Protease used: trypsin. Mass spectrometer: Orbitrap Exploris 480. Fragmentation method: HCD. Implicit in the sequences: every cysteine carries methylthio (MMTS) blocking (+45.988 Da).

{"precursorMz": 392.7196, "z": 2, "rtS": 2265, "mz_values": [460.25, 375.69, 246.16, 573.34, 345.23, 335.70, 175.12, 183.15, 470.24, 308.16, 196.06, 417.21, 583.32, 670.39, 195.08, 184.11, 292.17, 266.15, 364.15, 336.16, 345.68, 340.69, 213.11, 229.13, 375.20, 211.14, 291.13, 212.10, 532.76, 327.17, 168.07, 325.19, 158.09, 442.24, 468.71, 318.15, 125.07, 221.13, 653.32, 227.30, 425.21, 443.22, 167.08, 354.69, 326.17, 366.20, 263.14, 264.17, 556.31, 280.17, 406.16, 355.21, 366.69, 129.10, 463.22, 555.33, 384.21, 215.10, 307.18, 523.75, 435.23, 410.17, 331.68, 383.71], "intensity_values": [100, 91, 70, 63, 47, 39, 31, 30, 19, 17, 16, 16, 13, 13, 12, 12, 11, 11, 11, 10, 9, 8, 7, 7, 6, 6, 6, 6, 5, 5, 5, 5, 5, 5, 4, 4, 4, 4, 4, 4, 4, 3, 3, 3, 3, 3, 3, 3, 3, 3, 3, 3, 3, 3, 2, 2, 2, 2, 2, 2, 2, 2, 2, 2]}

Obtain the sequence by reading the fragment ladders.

The precursor ion at m/z 392.7196 carries charge 2+, so its neutral mass is 783.425 Da.

y ladder as read from the C-terminus, with water plus a proton (19.018) as the base:
y1 175.12: +156.10 = R
y2 246.16: +71.04 = A
y3 345.23: +99.07 = V
y4 460.25: +115.02 = D
y5 573.34: +113.09 = L/I
y6 670.39: +97.05 = P
Last y ion to whole peptide (MH+): 114.04 = N

b-ion series, N-terminus onward, starting at 1.007 (a proton):
b2 212.10: +211.09 = a gap, perhaps N + P
b3 325.19: +113.09 = L/I

Peptide matched to the spectrum: NPIDVAR, computed mass 783.424 Da. The masses do not tell L from I, so that choice is not read from the ladders.

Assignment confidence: 0.99
Peak labels: y1 (175.12), y2 (246.16), y3 (345.23), y4 (460.25), y5 (573.34), y6 (670.39), y6++ (335.70), b2 (212.10), b3 (325.19), y1-NH3 (158.09), y2-NH3 (229.13), y4-H2O (442.24), y4-NH3 (443.22), y5-H2O (555.33), y5-NH3 (556.31), b2-NH3 (195.08), b3-H2O (307.18), b3-NH3 (308.16), a2 (184.11), p-H2O++ (383.71), p-NH3++ (384.21), internal PI-CO (183.15), internal PI (211.14), internal DV (215.10), internal PID (326.17)